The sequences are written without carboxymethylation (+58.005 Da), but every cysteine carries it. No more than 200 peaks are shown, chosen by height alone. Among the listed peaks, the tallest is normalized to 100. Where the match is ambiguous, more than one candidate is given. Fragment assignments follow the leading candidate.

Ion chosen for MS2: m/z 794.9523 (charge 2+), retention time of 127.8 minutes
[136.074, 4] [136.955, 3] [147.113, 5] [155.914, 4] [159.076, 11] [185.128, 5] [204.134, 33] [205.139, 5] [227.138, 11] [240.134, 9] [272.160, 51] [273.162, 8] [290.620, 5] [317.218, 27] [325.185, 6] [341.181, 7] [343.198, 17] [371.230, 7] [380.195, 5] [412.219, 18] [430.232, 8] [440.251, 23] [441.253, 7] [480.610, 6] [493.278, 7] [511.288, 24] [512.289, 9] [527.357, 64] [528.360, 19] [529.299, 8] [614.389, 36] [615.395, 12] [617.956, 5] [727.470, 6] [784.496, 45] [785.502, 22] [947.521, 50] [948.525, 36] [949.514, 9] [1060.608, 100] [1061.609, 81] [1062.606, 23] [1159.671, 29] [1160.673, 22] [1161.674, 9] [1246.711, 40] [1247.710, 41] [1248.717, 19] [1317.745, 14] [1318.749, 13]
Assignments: 147.11 y1 +K, 204.13 y2 +G, 317.22 y3 +L, 527.36 y5 +PI, 614.39 y6 +S, 727.47 y7 +L, 784.50 y8 +G, 947.52 y9 +M[Dioxidation], 1060.61 y10 +I, 1159.67 y11 +V, 1246.71 y12 +S, 1317.75 y13 +A, 159.08 b2 +SA, 272.16 b3 +L, 343.20 b4 +A, 430.23 b5 +S, 529.30 b6 +V, 325.19 b4-H2O, 412.22 b5-H2O, 511.29 b6-H2O, 185.13 AL internal, 371.23 LASV internal, 205.14 y2 isotope, 273.16 b3 isotope, 512.29 b6-H2O isotope, 528.36 y5 isotope, 615.40 y6 isotope, 785.50 y8 isotope, 948.53 y9 isotope, 1061.61 y10 isotope, 1062.61 y10 2nd isotope, 1160.67 y11 isotope, 1161.67 y11 2nd isotope, 1247.71 y12 isotope, 1248.72 y12 2nd isotope, 1318.75 y13 isotope
Assignment: SALASVIM[Dioxidation]GLSPILGK
Match confidence: 0.90
Molecular formula: C70H125N17O22S | Calculated monoisotopic mass: 1587.8906 Da | Precursor mass error: -0.3 ppm | Share of listed intensity explained: 90% | Bonds covered: 13 of 15 | Precursor neutral mass: 1587.890 Da

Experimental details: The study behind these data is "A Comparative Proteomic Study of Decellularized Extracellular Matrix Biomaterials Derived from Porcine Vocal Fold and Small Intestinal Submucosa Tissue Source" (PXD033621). The sample derives from Sus scrofa. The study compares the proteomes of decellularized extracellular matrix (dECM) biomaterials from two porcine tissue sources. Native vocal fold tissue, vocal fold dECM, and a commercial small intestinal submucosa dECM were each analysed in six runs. Digest: trypsin. The spectra were recorded on Orbitrap Fusion.